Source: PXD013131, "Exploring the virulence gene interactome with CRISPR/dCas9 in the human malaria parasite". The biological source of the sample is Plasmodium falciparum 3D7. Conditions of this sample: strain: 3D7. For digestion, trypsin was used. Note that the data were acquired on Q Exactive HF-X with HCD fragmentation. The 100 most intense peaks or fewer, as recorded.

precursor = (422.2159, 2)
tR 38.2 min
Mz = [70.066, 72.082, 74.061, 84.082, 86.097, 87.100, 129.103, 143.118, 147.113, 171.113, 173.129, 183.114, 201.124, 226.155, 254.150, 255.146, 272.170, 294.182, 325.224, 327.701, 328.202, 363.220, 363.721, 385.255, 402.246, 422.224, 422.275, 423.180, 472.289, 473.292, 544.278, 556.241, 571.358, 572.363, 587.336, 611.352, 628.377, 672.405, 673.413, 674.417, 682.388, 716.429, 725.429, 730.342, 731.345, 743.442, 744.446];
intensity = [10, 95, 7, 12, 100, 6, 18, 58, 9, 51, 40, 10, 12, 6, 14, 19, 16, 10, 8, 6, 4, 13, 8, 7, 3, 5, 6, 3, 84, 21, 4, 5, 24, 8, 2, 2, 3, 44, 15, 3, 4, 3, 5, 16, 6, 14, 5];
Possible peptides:
1. IGESYFK	95%
PTMs: none | Molecular formula: C40H58N8O12 | Mass error: -0.2 ppm | Matched intensity: 35% | From protein: Calcium-dependent protein kinase 1 (CDPK1, P62344) | Location: 52-58 | Measured neutral mass: 842.417 Da | Order not shown by the fragments: S4-Y5
Annotation: imm K-NH3 = 84.082, imm L/I = 86.097, imm L/I M+1 = 87.100, y1-H2O = 129.103, a2 = 143.118, y1 = 147.113, b2 = 171.113, y2 = 294.182, y4 = 544.278, y6 = 730.342, y6 M+1 = 731.345